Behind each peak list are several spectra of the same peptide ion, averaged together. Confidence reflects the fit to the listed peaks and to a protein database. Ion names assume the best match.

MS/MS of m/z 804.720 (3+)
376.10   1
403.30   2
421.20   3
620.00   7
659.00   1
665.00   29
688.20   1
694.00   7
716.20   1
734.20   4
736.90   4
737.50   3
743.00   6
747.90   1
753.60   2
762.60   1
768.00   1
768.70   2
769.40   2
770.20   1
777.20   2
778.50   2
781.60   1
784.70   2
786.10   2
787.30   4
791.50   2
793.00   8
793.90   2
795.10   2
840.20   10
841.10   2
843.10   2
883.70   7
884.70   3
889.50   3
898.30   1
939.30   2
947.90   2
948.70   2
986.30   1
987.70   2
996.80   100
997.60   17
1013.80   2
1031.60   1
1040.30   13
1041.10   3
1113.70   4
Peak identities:
889.50	y8
620.00	y11 2+
840.20	y15 2+
883.70	y16 2+
947.90	y17 2+
996.80	y18 2+
665.00	y18 3+
1040.30	y19 2+
1113.70	y20 2+
421.20	b4
Interpretation: ADFSPESPDLDLHVGPDFQGLR
ID confidence: high, 90%
Lower-ranked matches: none close
Mods: none | Calculated mass: 2411.1394 Da | Intensity explained: 63% | Stretches of unproven order: A1-D2, P8-D11, L12-V14, G15-R22

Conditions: This sample is of Rattus norvegicus origin. The peptide ions were fragmented by CID. MS2 resolution: low (0.5 m/z tolerance).